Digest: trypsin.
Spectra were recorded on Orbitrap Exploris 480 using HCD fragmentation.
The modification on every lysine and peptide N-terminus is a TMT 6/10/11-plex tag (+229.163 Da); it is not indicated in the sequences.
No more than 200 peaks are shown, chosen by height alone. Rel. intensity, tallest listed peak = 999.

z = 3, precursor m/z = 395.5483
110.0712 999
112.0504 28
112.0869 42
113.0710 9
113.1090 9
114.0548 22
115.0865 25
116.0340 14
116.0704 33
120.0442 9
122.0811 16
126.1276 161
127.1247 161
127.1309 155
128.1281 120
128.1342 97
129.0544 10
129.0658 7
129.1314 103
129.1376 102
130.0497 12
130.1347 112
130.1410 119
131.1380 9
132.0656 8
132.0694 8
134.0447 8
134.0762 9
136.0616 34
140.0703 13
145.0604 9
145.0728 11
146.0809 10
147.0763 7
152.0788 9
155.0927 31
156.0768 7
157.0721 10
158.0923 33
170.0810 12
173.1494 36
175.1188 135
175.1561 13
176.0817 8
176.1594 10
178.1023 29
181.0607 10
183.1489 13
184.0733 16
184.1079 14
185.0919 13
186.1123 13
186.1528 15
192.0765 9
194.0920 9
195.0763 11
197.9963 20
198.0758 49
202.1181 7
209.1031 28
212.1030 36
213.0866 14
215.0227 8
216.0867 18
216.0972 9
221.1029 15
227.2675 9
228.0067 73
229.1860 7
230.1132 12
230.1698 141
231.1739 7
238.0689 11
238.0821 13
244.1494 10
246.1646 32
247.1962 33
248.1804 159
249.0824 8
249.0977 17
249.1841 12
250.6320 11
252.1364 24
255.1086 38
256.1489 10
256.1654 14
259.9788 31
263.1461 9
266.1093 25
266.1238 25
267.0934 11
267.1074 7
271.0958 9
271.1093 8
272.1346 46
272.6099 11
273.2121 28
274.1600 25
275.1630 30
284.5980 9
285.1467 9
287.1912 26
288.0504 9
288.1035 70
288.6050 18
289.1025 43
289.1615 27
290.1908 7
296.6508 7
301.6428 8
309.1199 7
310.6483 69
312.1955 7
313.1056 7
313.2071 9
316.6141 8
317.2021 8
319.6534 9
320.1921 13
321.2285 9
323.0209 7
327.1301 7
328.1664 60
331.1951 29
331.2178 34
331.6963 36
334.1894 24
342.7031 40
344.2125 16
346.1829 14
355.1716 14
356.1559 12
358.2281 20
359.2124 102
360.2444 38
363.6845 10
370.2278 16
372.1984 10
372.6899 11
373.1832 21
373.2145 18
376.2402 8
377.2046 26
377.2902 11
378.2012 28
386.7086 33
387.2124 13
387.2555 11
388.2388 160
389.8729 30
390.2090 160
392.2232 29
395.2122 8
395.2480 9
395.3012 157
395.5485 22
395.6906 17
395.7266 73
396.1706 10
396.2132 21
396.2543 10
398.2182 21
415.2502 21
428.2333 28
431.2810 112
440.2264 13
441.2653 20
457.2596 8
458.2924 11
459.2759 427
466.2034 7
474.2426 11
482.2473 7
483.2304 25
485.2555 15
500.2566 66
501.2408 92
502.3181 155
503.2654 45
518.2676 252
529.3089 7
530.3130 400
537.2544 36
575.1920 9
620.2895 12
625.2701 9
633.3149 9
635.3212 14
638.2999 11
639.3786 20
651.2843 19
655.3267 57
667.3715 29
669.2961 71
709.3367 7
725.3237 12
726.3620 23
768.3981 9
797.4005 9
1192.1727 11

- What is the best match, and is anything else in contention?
  1. GTAAHQTNR (0.99)

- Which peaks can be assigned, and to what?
  Imm-H: 110.0712
b3+: 459.2759
b4+: 530.3130
y4+: 518.2676
reporter: 126.1276
reporter: 127.1247
y3+: 390.2090
b2+: 388.2388
reporter: 127.1309
a4+: 502.3181
tag ion: 230.1698
y1+: 175.1188
reporter: 128.1281
reporter: 130.1410
a3+: 431.2810
reporter: 130.1347
reporter: 129.1314
reporter: 129.1376
reporter: 128.1342
y4-NH3+: 501.2408
y4-H2O+: 500.2566
y5++: 328.1664
y5+: 655.3267
y2-NH3+: 272.1346
Imm-R-NH3: 112.0869
a2+: 360.2444
int(QT-H2O): 212.1030
y1-NH3+: 158.0923
parent-NH3+++: 389.8729
b5+: 667.3715
int(AH): 209.1031
y2+: 289.1615
b1+: 287.1912
int(HQ): 266.1238
b5++: 334.1894
y6+: 726.3620
parent+++: 395.5485
y3-NH3+: 373.1832
b6++: 398.2182
b3-H2O+: 441.2653
a5+: 639.3786
b2-H2O+: 370.2278
y6-NH3++: 355.1716
b7-NH3++: 440.2264
int(QT): 230.1132
y4-H2O++: 250.6320
y5-NH3+: 638.2999
y3-H2O+: 372.1984
y6++: 363.6845
int(TN): 216.0972
y7+: 797.4005
y5-NH3++: 319.6534
reporter: 131.1380
tag ion 13C: 231.1739
y6-NH3+: 709.3367
int(QT-CO): 202.1181

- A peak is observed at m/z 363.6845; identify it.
  Identity of m/z 363.6845: y6++ - the last 6 residues (AHQTNR), charge 2+.